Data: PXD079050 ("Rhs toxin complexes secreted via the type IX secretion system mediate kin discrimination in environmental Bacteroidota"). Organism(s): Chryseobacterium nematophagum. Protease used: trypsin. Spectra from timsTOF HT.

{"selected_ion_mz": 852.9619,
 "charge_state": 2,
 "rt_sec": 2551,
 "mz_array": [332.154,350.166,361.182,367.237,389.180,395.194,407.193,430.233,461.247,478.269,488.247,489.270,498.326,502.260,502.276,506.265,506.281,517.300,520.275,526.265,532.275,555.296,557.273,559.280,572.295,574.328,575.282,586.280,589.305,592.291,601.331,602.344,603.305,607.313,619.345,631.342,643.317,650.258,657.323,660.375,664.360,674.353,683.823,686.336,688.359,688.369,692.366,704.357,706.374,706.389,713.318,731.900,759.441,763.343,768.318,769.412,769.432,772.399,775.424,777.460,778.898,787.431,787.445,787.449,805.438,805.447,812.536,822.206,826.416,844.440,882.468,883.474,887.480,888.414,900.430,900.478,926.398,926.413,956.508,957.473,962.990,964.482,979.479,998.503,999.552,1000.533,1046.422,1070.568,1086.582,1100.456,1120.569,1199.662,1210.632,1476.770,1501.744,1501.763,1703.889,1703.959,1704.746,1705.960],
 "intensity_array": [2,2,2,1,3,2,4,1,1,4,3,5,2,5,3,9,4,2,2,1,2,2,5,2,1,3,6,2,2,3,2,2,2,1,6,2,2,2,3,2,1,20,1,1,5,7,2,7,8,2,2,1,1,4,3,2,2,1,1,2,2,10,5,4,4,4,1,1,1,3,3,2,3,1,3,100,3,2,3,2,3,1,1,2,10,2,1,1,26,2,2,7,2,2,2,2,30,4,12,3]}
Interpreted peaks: y(5) 489.270, y(6) +N 603.305, y(7) +T 704.357, y(9) +PV 900.478, y(10) +V 999.552, y(11) +S 1086.582, y(12) +L 1199.662, b(4) 407.193, b(5) +V 506.265, b(6) +L 619.345, b(7) +S 706.374, b(8) +V 805.447, y(6)-NH3 586.280, y(9)-H2O 882.468, b(4)-H2O 389.180, b(5)-H2O 488.247, b(6)-H2O 601.331, b(7)-H2O 688.369, b(8)-H2O 787.431, a(5) 478.269, prec-NH3++ 844.440, y(9)-H2O 13C 883.474
Proposed peptide: GVSYVLSVPVTNPSGTK
Reliability: 99%
Formula: C76H125N19O25
Order not shown by the fragments: G1-Y4, P9-V10, P13-K17